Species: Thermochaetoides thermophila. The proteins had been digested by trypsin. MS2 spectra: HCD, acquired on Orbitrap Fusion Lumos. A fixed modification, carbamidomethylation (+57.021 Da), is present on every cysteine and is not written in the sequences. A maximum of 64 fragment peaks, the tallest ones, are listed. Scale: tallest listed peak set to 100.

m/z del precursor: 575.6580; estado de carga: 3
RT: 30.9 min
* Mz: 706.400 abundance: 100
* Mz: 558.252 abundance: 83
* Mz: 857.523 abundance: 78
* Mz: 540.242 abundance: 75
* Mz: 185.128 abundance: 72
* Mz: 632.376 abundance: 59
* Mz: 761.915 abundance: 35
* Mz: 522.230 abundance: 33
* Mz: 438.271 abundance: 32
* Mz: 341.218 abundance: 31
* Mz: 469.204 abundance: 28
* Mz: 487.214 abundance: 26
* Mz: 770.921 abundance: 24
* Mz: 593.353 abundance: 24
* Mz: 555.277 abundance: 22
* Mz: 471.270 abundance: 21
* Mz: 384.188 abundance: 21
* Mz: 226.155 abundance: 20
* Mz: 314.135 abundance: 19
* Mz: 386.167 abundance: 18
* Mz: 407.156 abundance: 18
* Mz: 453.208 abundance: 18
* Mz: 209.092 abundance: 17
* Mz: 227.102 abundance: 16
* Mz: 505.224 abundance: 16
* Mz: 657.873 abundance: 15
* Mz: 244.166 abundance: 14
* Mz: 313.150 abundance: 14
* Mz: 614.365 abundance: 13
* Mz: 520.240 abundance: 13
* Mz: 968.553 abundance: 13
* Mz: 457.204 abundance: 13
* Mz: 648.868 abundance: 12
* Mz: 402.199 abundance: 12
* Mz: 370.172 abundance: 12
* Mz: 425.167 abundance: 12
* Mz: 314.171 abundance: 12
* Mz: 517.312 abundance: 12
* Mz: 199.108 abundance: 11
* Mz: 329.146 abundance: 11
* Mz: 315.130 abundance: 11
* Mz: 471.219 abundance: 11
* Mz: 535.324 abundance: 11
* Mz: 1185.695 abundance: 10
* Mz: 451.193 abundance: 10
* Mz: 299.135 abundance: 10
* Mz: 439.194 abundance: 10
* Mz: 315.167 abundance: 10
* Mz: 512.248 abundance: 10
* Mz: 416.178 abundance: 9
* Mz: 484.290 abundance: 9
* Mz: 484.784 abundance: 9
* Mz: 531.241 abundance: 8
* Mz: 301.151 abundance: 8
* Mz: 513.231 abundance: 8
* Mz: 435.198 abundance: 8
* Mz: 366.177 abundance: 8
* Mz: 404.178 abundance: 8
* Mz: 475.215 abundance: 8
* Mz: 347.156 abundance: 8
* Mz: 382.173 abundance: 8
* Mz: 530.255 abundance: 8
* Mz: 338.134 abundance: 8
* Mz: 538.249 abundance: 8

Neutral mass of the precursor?
1723.952 Da = 3 × (m/z − 1.00728).

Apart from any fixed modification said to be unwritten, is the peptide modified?
No, there is none to report.

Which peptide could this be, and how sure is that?
AIEPESLQPKPPPPPK (prob. 99%)

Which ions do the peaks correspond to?
706.40: y13²⁺
857.52: y8
185.13: b2
632.38: y6
761.92: y14-H2O²⁺
438.27: y4
341.22: y3
770.92: y14²⁺
593.35: y11²⁺
555.28: internal PESLQ
471.27: y13³⁺
226.16: y2-H2O
314.14: internal PES
209.09: internal EP-H2O
227.10: internal EP
657.87: y12²⁺
244.17: y2
614.37: internal PKPPPP
968.55: y9-NH3
648.87: y12-H2O²⁺
314.17: b3
517.31: internal PKPPP
199.11: internal EP-CO
535.32: y5
1185.70: y11
484.78: y9-NH3²⁺